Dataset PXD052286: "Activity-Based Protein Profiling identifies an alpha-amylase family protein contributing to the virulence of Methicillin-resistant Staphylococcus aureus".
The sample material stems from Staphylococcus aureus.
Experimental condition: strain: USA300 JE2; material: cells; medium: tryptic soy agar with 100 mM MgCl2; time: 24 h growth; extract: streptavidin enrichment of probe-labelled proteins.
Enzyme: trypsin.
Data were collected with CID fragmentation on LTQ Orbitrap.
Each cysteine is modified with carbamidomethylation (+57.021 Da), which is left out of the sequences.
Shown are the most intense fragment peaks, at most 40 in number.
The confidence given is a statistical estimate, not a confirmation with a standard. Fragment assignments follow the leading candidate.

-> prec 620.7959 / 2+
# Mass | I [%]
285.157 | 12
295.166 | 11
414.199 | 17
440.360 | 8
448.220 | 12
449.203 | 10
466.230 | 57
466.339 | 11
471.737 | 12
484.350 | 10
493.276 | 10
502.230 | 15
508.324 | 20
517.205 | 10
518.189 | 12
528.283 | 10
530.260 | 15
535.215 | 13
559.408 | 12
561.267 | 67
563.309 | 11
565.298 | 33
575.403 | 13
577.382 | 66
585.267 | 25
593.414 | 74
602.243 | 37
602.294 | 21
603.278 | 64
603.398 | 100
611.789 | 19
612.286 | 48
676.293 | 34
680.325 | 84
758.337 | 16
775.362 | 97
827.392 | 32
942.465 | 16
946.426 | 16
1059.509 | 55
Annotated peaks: [(285.16, "b3"), (295.17, "y2"), (414.20, "b4"), (448.22, "y4-H2O"), (449.20, "y4-NH3"), (466.23, "y4"), (561.27, "b5"), (565.30, "y5"), (611.79, "prec-H2O++"), (612.29, "prec-NH3++"), (676.29, "b6"), (680.33, "y6"), (758.34, "b7-NH3"), (775.36, "b7"), (827.39, "y7"), (946.43, "b9"), (1059.51, "b10")]
Sequence: AVNEFDVGNLY
How sure: confident
Modifications: none
Explained intensity: 51%
From protein: 1-pyrroline-5-carboxylate dehydrogenase (rocA, P63939)
Protein positions: 458-468